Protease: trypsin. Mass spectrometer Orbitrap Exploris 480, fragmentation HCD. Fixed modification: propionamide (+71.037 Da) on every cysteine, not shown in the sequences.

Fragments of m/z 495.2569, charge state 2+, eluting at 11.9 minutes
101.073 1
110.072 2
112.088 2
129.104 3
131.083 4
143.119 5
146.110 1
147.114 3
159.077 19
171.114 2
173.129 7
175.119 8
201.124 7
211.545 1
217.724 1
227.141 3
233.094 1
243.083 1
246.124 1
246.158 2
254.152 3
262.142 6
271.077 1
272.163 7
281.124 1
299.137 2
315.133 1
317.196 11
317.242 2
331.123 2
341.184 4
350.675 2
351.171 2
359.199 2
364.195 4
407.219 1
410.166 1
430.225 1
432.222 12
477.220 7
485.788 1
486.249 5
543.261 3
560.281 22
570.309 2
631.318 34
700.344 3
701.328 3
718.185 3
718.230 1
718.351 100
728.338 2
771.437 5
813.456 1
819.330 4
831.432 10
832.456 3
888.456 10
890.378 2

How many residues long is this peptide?
Number of residues: 10.

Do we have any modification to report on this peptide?
No.

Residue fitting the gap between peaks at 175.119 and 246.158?
Gap: 71.039 | Match: alanine (A) | Residue mass: 71.037

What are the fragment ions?
y7 = 718.351, y6 = 631.318, y5 = 560.281, b2 = 159.077, y4 = 432.222, y3 = 317.196, y9 = 888.456, y8 = 831.432, y1 = 175.119, int LS-CO = 173.129, int LS = 201.124, b3 = 272.163, precursor-H2O²⁺ = 486.249, int GL-CO = 143.119, a2 = 131.083, b4-H2O = 341.184, y7-NH3 = 701.328, y5-NH3 = 543.261, y7-H2O = 700.344, b3-H2O = 254.152, b4 = 359.199, int GL = 171.114, y2 = 246.158, y7-H2O²⁺ = 350.675, imm R-NH3 = 112.088, y7-NH3²⁺ = 351.171, int AQD = 315.133, b5 = 430.225, y8-H2O²⁺ = 407.219, imm Q = 101.073

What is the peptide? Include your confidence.
TGLSAQDAAR
Chance of being right: 99%
Lower-ranked matches: none in contention

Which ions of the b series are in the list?
b2, b3, b4 and b5.

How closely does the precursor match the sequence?
The calculated value is m/z 495.2542, and the resulting error is +5.5 ppm.

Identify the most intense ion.
mz=718.351; ion=y7; description=the last 7 residues (SAQDAAR), charge 1+

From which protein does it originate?
tRNA(Ile)-lysidine synthase (tilS, A0A6N7IT50, Desulfofundulus thermobenzoicus), residues 97 to 106 (other genes whose proteins hold it: 1).